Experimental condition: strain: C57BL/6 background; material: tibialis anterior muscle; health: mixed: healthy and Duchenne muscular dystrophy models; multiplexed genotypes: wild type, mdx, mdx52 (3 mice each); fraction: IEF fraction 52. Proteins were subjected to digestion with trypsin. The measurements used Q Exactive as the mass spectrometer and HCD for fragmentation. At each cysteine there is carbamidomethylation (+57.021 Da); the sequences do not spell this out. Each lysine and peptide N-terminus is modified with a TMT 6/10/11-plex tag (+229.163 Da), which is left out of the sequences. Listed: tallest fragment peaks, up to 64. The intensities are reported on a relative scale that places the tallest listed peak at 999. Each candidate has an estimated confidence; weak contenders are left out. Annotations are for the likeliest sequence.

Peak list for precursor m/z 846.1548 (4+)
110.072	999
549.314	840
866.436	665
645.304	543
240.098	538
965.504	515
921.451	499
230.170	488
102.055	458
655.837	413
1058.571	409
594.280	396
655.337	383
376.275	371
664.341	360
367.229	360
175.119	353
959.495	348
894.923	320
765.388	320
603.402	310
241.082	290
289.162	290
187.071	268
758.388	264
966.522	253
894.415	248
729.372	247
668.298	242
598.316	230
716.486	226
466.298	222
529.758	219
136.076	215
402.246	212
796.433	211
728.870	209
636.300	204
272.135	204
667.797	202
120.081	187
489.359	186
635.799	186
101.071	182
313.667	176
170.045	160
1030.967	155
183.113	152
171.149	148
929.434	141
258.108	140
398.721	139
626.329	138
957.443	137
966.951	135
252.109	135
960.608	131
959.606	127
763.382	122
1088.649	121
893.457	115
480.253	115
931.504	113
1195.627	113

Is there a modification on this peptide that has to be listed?
None.

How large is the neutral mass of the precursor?
3380.590 Da, where the mass equals 4 times (m/z − 1.00728).

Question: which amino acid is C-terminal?
Arginine, symbol R.

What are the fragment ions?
{"y1": 175.119, "y2": 289.162, "y3": 402.246, "y4": 549.314, "y5": 664.341, "y6": 765.388, "y7": 866.436, "y8": 965.504, "b1": 367.229, "b2": 466.298, "b3": 626.329, "b3(2+)": 313.667, "b5": 796.433, "b5(2+)": 398.721, "b6": 959.495, "b6(2+)": 480.253, "b7": 1058.571, "b8": 1195.627, "b8(2+)": 598.316, "b9(2+)": 655.337, "b10(2+)": 728.870, "b13(2+)": 894.415, "b16(2+)": 1030.967, "y2-17": 272.135, "b11-18(2+)": 763.382, "b15-18(2+)": 957.443, "a6": 931.504, "int GE": 187.071, "int EQ-18": 240.098, "int HN": 252.109, "int EQ": 258.108, "Q immonium": 101.071, "E immonium": 102.055, "H immonium": 110.072, "F immonium": 120.081, "Y immonium": 136.076, "intact tag": 230.170, "b9(2+)+i": 655.837, "b10(2+)+i": 729.372, "b13(2+)+i": 894.923}

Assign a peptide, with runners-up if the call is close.
HVCLGYVHNFSEDSGEEQVVTTDFINR 99%

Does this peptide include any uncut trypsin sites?
No missed sites.

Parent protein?
Pyruvate dehydrogenase phosphatase regulatory subunit, mitochondrial (Pdpr, Q7TSQ8), residues 810 to 836.